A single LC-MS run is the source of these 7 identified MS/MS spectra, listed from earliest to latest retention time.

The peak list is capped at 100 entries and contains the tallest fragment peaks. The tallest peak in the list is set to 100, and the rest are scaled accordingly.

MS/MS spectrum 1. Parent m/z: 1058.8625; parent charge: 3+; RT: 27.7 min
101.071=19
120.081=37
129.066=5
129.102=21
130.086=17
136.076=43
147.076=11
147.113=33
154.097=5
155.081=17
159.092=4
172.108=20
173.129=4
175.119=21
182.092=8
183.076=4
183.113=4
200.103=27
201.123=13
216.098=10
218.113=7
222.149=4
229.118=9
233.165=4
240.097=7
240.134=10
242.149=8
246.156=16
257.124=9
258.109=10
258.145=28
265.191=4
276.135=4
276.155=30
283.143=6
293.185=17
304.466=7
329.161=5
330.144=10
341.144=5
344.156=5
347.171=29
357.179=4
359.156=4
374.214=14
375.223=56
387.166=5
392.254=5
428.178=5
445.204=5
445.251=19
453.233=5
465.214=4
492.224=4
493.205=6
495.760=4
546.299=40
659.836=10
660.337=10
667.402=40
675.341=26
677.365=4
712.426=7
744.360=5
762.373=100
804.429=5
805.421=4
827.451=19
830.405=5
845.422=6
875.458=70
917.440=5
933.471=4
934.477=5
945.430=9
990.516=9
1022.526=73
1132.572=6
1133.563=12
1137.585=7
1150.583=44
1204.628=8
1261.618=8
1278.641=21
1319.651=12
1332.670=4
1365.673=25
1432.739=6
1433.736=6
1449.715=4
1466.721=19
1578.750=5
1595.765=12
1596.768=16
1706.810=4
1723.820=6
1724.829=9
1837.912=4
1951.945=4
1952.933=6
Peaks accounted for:
y1 175.119
y2 246.156
y3 374.214
y4 445.251
y5 546.299
y6 675.341
y7 762.373
y8 875.458
y9 1022.526
y10 1150.583
y11 1278.641
y12 1365.673
y13 1466.721
y14 1595.765
b2 200.103
y7-H2O 744.360
y10-H2O 1132.572
y10-NH3 1133.563
y11-NH3 1261.618
y14-NH3 1578.750
b2-H2O 182.092
b2-NH3 183.076
a1 101.071
a2 172.108
internal LS-CO 173.129
internal LS-H2O 183.113
internal LS 201.123
internal SQ 216.098
internal EV 229.118
internal QE-H2O 240.097
internal QQ 257.124
internal QE 258.109
internal QF 276.135
internal SQQ 344.156
internal QEV 357.179
internal TSQQ 445.204
imm F 120.081
imm Y 136.076
y14 isotope 1596.768
Ranking: {"QAQELLAFYQEVRETSQQFLSETAQAR with an M+3 precursor": "near certain, 98%"}

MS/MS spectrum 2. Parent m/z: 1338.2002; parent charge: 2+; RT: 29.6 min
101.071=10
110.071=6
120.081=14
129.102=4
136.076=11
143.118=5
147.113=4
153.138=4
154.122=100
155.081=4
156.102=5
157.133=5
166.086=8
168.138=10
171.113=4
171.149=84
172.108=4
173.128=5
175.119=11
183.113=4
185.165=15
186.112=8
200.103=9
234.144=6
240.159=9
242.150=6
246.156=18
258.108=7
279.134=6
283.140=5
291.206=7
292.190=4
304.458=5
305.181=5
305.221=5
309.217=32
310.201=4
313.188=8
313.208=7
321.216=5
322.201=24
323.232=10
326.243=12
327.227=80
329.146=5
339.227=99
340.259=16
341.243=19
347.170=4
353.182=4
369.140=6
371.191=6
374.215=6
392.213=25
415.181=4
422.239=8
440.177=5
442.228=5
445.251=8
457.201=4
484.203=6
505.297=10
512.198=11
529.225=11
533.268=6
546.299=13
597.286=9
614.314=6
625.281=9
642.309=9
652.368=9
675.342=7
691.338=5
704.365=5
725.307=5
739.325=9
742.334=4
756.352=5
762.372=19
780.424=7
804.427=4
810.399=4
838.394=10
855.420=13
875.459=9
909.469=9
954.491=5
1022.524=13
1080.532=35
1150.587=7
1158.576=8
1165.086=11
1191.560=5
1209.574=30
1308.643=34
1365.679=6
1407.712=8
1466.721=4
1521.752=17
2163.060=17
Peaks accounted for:
y1 175.119
y2 246.156
y3 374.215
y4 445.251
y5 546.299
y6 675.342
y7 762.372
y8 875.459
y9 1022.524
y10 1150.587
y12 1365.679
y13 1466.721
imm Q 101.071
imm H 110.071
imm F 120.081
Ranking: {"LLAFHKELQETSQQFLSETAQAR": "very likely, 90%"}

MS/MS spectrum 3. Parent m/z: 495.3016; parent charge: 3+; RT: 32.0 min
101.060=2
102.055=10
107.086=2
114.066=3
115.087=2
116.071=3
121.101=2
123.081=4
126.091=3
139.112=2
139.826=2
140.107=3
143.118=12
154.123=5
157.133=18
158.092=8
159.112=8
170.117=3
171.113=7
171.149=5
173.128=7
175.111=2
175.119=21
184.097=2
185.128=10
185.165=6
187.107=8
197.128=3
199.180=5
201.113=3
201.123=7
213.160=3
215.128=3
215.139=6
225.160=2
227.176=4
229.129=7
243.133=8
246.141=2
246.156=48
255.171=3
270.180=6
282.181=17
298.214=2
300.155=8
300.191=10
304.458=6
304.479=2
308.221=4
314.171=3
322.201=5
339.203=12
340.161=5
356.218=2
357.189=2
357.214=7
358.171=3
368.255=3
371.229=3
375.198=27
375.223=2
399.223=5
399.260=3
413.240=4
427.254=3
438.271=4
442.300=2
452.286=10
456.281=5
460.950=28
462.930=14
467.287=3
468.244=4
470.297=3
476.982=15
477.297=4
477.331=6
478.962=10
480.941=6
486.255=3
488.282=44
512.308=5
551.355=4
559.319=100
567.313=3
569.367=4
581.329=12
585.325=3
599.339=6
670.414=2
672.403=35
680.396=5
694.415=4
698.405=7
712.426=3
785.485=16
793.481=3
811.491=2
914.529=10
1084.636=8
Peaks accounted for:
y1 175.119
y2 246.156
y3 375.198
y4 488.282
y5 559.319
y6 672.403
y7 785.485
y8 914.529
y10 1084.636
b2 187.107
b3 300.191
b4 399.260
b5 456.281
b6 569.367
b7 698.405
b8 811.491
y1-NH3 158.092
y2-NH3 229.129
y3-H2O 357.189
y3-NH3 358.171
b3-H2O 282.181
b5-H2O 438.271
b6-H2O 551.355
b7-H2O 680.396
b8-H2O 793.481
a2 159.112
a7 670.414
internal GI-CO 143.118
internal LA-CO 157.133
internal GI 171.113
internal SL-CO 173.128
internal LA 185.128
internal LV-CO 185.165
internal LL-CO 199.180
internal SL 201.123
internal LV 213.160
internal IE-CO 215.139
internal LL 227.176
internal IE 243.133
internal LVG 270.180
internal LLA 298.214
internal GIE 300.155
internal AIE 314.171
internal IEL 356.218
internal SLVG 357.214
internal VGIE 399.223
internal GIEL 413.240
internal ELLA 427.254
imm E 102.055
Ranking: {"VSLVGIELLAIEAR with an M+1 precursor": "near certain, 99%"}

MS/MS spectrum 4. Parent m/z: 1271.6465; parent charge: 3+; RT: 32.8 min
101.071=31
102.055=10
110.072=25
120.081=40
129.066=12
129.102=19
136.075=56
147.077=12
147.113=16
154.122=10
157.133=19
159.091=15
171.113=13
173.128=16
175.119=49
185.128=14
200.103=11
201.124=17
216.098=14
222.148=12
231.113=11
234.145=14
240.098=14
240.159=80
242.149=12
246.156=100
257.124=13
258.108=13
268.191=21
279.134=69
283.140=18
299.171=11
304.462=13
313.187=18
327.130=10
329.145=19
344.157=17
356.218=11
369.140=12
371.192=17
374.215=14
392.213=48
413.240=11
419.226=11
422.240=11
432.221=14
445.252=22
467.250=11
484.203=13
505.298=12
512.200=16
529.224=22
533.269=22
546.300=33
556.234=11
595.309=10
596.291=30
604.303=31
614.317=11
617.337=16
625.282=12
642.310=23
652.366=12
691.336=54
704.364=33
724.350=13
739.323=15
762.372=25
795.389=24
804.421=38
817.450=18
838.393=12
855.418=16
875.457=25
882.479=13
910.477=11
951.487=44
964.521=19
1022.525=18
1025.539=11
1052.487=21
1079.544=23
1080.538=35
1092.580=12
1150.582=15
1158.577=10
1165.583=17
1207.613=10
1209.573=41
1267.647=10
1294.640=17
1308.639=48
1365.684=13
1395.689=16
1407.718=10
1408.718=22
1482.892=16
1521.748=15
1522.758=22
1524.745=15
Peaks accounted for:
y1 175.119
y2 246.156
y3 374.215
y4 445.252
y5 546.300
y7 762.372
y8 875.457
y9 1022.525
y10 1150.582
y12 1365.684
b2 185.128
b3 313.187
b22 2+ 1267.647
b9-NH3 951.487
b10-H2O 1079.544
b10-NH3 1080.538
a2 157.133
internal QAE 329.145
internal SQQ 344.157
internal ELL 356.218
internal QEL 371.192
imm Q 101.071
imm E 102.055
imm F 120.081
imm Y 136.075
Ranking: {"IAQAEKQAQELLAFYQEVRETSQQFLSETAQAR with an M+1 precursor": "very likely, 90%"}

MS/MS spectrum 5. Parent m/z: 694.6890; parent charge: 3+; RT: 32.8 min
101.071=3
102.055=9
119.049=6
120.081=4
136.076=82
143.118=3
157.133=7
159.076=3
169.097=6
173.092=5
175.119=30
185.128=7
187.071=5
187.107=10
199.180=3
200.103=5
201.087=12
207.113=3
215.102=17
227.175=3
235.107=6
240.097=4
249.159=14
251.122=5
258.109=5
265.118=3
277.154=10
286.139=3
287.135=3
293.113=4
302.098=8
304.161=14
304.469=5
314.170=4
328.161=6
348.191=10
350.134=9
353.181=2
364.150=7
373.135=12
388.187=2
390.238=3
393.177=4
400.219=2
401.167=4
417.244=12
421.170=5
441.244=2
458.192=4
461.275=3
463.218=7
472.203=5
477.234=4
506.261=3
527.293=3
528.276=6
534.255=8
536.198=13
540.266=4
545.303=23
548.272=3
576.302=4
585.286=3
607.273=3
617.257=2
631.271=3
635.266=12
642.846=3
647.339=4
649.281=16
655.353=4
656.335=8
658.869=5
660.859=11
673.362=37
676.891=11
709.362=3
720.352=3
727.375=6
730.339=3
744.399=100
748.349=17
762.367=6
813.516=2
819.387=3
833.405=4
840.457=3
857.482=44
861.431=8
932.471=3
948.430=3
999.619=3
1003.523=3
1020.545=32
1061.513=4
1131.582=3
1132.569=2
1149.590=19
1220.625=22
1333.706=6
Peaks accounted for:
y1 175.119
y2 304.161
y3 417.244
y4 545.303
y5 673.362
y6 744.399
y7 857.482
y8 1020.545
y9 1149.590
y10 1220.625
y11 1333.706
b2 215.102
b3 286.139
b4 401.167
b5 472.203
b6 635.266
b7 748.349
b8 861.431
b9 932.471
b10 1061.513
y2-NH3 287.135
y3-NH3 400.219
y4-H2O 527.293
y4-NH3 528.276
y5-H2O 655.353
y5-NH3 656.335
y6-NH3 727.375
y7-NH3 840.457
y8-NH3 1003.523
y9-H2O 1131.582
y9-NH3 1132.569
b6-H2O 617.257
b7-H2O 730.339
a2 187.107
a6 607.273
a7 720.352
internal IA-CO 157.133
internal DA-CO 159.076
internal AE-CO 173.092
internal IA 185.128
internal DA 187.071
internal LI-CO 199.180
internal AQ 200.103
internal AE 201.087
internal AY-CO 207.113
internal LI 227.175
internal AY 235.107
internal YL-CO 249.159
internal ADA 258.109
internal EY-CO 265.118
internal YL 277.154
internal EY 293.113
internal DAD 302.098
internal IAE 314.170
internal AQQ 328.161
internal AYL 348.191
internal DAY 350.134
internal AEY 364.150
internal DADA 373.135
internal YLI 390.238
internal ADAY 421.170
internal IAQQ 441.244
internal AYLI 461.275
internal DAYL 463.218
internal IAEY 477.234
imm Q 101.071
imm E 102.055
imm Y 136.076
Ranking: {"VDADAYLIAEYIAQQLER with an M+1 precursor": "near certain, 99%"}

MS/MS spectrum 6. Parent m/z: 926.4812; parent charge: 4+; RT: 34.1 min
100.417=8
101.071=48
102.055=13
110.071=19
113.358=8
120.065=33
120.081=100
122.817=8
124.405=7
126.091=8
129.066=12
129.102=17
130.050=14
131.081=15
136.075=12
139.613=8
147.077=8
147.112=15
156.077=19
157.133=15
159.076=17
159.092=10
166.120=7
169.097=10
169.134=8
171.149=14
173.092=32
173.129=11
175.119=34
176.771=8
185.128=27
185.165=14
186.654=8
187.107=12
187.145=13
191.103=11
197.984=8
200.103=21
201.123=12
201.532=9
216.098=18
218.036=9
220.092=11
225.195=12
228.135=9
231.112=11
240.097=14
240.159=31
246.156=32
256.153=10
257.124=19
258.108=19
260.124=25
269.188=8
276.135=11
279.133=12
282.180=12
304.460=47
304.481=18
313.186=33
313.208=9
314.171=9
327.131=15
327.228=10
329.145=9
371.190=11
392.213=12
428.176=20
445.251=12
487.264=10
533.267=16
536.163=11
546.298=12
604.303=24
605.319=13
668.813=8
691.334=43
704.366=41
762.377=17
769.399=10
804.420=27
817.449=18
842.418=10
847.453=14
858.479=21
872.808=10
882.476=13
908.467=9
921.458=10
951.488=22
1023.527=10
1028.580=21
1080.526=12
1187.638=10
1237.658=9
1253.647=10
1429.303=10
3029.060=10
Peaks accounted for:
y1 175.119
y2 246.156
y5 533.267
y6 604.303
y7 691.334
y8 804.420
y9 951.488
y19 2+ 1080.526
b2 185.128
b3 313.186
a2 157.133
internal ADA 258.108
internal SAT 260.124
internal QAE 329.145
internal QEL 371.190
imm Q 101.071
imm E 102.055
imm H 110.071
imm F 120.081
Ranking: {"IAQAEKQAQELLAFHKELQETSQQFLSATADAR with an M+2 precursor": "very likely, 85%"}

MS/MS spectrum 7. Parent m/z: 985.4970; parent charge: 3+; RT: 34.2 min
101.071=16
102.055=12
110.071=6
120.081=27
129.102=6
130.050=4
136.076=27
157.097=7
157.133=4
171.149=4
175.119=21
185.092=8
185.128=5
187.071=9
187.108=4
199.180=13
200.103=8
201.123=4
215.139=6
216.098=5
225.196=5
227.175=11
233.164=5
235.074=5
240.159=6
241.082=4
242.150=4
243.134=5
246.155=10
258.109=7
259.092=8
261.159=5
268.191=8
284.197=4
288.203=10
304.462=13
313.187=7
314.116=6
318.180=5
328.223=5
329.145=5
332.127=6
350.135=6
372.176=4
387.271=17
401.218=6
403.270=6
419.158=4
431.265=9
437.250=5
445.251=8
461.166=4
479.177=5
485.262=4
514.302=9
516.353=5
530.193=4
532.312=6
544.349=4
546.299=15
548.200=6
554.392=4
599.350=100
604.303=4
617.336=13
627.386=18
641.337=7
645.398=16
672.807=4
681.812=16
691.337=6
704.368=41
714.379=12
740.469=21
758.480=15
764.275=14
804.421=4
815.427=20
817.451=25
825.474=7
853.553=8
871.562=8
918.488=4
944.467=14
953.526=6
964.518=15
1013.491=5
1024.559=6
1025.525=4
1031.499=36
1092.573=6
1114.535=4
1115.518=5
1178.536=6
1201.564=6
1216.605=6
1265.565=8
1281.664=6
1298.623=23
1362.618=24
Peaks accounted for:
y1 175.119
y2 288.203
y3 387.271
y5 599.350
y6 714.379
y7 815.427
y8 944.467
y9 1031.499
y10 1178.536
y11 1265.565
y12 1362.618
y12 2+ 681.812
b2 227.175
b3 284.197
b4 431.265
b5 544.349
b6 645.398
b7 758.480
b8 871.562
y9-H2O 1013.491
y10-CH4SO 1114.535
y11-CH4SO 1201.564
y12-CH4SO 1298.623
y12-H2O 2+ 672.807
b6-H2O 627.386
b7-H2O 740.469
b8-H2O 853.553
a2 199.180
a4 403.270
a5 516.353
internal PS-CO 157.097
internal PS 185.092
internal GE 187.071
internal LT 215.139
internal FL-CO 233.164
internal SM[+15.9949] 235.074
internal EE-H2O 241.082
internal IE 243.134
internal EE 259.092
internal FL 261.159
internal PSM[+15.9949]-H2O 314.116
internal LGF 318.180
internal LTL 328.223
internal PSM[+15.9949] 332.127
internal EYG 350.135
internal IEE 372.176
internal PSM[+15.9949]S 419.158
internal EPSM[+15.9949] 461.166
internal EEYG 479.177
internal LIEE 485.262
internal PSM[+15.9949]SE 548.200
imm E 102.055
imm F 120.081
imm Y 136.076
Ranking: {"LLGFLTLLIEEYGEPSM[+15.9949]SETDPDVIR with an M+1 precursor": "near certain, 99%"}

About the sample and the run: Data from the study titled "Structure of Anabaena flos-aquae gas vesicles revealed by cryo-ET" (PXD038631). The sample was obtained from Dolichospermum flos-aquae 04-10. Conditions of this sample: material: purified gas vesicles; treatment: cross-linker BS3. Digestion was done with trypsin. Tandem mass spectra were obtained on Q Exactive HF by means of HCD fragmentation.